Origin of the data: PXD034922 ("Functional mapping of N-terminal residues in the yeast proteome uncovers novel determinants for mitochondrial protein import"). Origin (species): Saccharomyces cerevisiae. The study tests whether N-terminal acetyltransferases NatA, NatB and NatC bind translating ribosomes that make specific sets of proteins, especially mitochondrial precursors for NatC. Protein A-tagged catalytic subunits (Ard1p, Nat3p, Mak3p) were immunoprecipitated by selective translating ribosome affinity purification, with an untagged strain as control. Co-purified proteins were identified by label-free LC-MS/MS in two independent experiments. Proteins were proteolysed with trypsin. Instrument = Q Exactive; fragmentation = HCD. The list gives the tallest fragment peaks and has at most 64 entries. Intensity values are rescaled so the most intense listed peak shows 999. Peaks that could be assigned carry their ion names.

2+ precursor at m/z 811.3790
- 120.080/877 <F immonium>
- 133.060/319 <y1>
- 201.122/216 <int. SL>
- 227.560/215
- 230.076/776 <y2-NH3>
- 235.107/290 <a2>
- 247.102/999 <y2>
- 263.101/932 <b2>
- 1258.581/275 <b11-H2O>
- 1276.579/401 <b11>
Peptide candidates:
1. FDLFEGTHSLEVNN, 0.90
Explained intensity: 96%
Backbone bonds with an ion: 4 of 13
Source protein: N-alpha-acetyltransferase 35, NatC auxiliary subunit (MAK10, Q02197)
Taxon: Saccharomyces cerevisiae
Cleavage: one end was not made by the enzyme